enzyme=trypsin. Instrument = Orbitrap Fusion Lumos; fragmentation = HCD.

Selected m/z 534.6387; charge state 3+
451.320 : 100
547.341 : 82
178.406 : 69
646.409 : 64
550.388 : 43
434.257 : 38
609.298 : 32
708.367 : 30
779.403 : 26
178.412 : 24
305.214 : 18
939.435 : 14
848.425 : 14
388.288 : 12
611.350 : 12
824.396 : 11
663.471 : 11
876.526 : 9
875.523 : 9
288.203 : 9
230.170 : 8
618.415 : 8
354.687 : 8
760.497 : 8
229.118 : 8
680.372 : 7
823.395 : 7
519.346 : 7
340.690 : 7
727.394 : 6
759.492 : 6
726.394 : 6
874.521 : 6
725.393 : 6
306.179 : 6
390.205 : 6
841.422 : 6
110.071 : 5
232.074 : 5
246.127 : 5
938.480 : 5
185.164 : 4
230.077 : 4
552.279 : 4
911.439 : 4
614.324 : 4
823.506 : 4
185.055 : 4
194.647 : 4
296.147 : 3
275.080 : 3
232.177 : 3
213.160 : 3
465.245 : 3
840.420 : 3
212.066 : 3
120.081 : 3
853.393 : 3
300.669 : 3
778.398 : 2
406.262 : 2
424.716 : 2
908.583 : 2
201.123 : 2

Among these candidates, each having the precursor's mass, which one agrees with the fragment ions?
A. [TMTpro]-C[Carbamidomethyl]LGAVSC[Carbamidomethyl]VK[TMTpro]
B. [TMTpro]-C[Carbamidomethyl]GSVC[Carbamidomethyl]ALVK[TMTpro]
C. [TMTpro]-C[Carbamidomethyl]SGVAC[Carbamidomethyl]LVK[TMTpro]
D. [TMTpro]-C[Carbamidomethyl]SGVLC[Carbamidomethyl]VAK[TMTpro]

Candidate C.

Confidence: high
Fragment matches: 451.320 (y1), 550.388 (y2), 663.471 (y3), 823.506 (y4), 465.245 (b1), 552.279 (b2), 609.298 (b3), 708.367 (b4), 779.403 (b5), 939.435 (b6), 680.372 (a4), 911.439 (a6), 305.214 (whole tag)